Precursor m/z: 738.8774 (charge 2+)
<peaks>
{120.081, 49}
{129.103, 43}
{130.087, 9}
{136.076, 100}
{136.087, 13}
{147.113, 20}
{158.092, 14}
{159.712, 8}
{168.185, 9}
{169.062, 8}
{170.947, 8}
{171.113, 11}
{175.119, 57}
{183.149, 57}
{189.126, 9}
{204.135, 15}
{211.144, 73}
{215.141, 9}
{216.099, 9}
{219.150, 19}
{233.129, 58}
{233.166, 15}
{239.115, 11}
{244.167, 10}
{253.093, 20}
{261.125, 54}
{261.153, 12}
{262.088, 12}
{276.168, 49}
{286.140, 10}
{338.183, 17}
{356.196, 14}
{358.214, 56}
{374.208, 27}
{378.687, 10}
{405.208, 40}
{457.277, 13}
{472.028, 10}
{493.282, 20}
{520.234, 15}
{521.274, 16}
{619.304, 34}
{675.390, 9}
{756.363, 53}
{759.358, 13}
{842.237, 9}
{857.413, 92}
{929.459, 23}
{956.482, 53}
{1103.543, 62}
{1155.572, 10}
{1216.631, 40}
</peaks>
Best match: YPLFVTHVDETR
Estimated probability: 99%
Theoretical neutral mass: 1475.7409 Da
Explained intensity: 75%
Cleavages seen: 10 of 11
Organism: Proteus mirabilis
Precursor neutral mass: 1475.740 Da
Stretches of unproven order: Y1-P2
Assignments: 175.119 y1 +R, 276.168 y2 +T, 405.208 y3 +E, 520.234 y4 +D, 619.304 y5 +V, 756.363 y6 +H, 378.687 y6^2, 857.413 y7 +T, 956.482 y8 +V, 1103.543 y9 +F, 1216.631 y10 +L, 261.125 b2 +YP, 374.208 b3 +L, 521.274 b4 +F, 158.092 y1-NH3, 356.196 b3-H2O, 233.129 a2, 493.282 a4, 183.149 internal-PL-CO, 211.144 internal-PL, 239.115 internal-TH, 338.183 internal-VTH, 358.214 internal-PLF, 120.081 imm. F, 136.076 imm. Y

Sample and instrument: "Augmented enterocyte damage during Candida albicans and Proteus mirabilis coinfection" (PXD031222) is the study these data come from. Organisms in this study: Candida albicans and Proteus mirabilis HI4320. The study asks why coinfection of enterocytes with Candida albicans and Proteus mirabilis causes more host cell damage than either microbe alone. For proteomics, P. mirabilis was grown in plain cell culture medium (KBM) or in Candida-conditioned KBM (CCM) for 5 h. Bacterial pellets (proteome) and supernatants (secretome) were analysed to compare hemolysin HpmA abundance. Experimental condition: strain: HI4320; medium: KBM cell culture medium; treatment: none (unconditioned medium); time: 5 h. The protease here was trypsin. The experiment used Q Exactive HF as its mass spectrometer.